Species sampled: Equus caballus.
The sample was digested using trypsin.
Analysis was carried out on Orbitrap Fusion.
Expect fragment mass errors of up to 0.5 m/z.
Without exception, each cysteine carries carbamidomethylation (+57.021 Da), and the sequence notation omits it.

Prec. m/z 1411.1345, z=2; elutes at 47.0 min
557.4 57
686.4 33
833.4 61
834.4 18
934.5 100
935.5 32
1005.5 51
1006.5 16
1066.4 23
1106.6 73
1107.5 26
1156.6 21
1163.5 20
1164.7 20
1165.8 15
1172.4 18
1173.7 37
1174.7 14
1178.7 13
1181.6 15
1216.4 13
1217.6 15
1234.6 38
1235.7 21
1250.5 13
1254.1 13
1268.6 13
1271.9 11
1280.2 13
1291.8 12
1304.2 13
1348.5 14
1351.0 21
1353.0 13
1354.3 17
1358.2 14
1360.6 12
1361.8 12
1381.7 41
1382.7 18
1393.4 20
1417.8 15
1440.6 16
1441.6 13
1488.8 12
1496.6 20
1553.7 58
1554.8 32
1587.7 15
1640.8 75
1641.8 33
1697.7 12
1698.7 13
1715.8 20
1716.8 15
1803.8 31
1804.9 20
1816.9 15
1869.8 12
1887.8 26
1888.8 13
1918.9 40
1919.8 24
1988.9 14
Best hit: TLTYFNYDYSGDFQTATFEGPEVR
P(correct): 99%
Elemental formula: C129H177N29O43; Calculated monoisotopic mass: 2820.2555 Da; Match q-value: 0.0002; Species: Equus caballus; Neutral mass: 2820.254 Da
Explained peaks: y5 (557.4); y6 (686.4); y7 (833.4); y8 (934.5); y9 (1005.5); y10 (1106.6); y11 (1234.6); y12 (1381.7); y13 (1496.6); y14 (1553.7); y15 (1640.8); y16 (1803.8); y17 (1918.9); y22^2 (1304.2); y23^2 (1360.6); b9 (1181.6); b10 (1268.6); b12 (1440.6); b13 (1587.7); b14 (1715.8); b15 (1816.9); b16 (1887.8); b17 (1988.9); y11-NH3 (1217.6); b9-H2O (1163.5); b9-NH3 (1164.7); b10-H2O (1250.5); b14-H2O (1697.7); b16-H2O (1869.8); y7 isotope (834.4); y8 isotope (935.5); y9 isotope (1006.5); y10 isotope (1107.5); b9-NH3 isotope (1165.8); y11 isotope (1235.7); y12 isotope (1382.7); b12 isotope (1441.6); y14 isotope (1554.8); y15 isotope (1641.8); b14 isotope (1716.8); y16 isotope (1804.9); b16 isotope (1888.8); y17 isotope (1919.8)